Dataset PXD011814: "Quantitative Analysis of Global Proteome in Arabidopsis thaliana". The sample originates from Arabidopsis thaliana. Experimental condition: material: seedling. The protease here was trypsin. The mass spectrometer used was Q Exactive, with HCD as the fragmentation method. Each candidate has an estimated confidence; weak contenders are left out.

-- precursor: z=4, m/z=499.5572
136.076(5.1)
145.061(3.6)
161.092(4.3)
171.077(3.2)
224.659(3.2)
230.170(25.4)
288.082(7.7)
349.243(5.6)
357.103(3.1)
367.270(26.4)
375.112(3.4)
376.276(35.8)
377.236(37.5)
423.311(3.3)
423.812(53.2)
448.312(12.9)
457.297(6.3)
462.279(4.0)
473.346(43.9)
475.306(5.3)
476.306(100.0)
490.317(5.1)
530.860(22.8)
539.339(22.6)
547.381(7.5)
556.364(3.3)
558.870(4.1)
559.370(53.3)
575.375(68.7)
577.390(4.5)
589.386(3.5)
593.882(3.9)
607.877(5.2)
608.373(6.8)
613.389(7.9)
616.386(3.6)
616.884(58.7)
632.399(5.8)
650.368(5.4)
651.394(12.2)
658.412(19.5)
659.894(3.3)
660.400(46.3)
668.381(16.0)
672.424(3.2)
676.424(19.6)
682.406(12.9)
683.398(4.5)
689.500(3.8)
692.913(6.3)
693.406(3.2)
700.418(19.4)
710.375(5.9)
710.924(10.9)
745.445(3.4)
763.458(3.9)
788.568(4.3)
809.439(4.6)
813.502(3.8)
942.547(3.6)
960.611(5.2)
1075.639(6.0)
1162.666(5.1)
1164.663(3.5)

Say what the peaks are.
  376.276 y1
  367.270 y2++
  423.812 y3++
  473.346 y4++
  530.860 y5++
  559.370 y6++
  616.884 y7++
  660.400 y8++
  710.924 y9++
  377.236 b1
  476.306 b2
  575.375 b3
  676.424 b4
  763.458 b5
  607.877 y7-H2O++
  608.373 y7-NH3++
  651.394 y8-H2O++
  658.412 b4-H2O
  745.445 b5-H2O
  349.243 a1
  448.312 a2
  547.381 a3
  288.082 int. N[+0.9840]GD
  375.112 int. SN[+0.9840]GD
  230.170 cleaved tag

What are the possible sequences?
1. [+229.1629]-FVVTSN[+0.9840]GDVLK[+229.1629]K[+229.1629]	0.99

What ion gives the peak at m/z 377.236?
m/z 377.236 is assigned as b1, that is, the first residue (F), charge 1+.

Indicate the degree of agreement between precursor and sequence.
Error in ppm: -1.2 (calculated m/z 499.5578).